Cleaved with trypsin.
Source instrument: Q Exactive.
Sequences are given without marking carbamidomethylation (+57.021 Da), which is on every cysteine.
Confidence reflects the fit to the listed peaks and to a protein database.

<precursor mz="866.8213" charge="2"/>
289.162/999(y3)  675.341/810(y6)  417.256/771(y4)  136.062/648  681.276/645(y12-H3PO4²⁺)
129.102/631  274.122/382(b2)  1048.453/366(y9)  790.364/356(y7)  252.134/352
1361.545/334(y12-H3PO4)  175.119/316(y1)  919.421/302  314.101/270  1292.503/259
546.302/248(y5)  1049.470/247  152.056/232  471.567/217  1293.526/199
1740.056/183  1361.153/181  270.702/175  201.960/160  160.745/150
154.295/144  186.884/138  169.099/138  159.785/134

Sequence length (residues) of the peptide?
It contains 14 residues.

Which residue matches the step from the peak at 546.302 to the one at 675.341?
A difference of 129.039 is observed; it matches glutamate (E), residue mass 129.043.

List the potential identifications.
ICS[+79.9663]DEEEDEEKGGR
Est. probability: 99%

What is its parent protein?
Ubinuclein-1 (Ubn1, Q4G0F8), residues 491 to 504.

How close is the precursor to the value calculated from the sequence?
Taking 866.8220 as the calculated m/z, the error equals -0.8 ppm.

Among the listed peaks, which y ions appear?
y1, y3, y4, y5, y6, y7 and y9.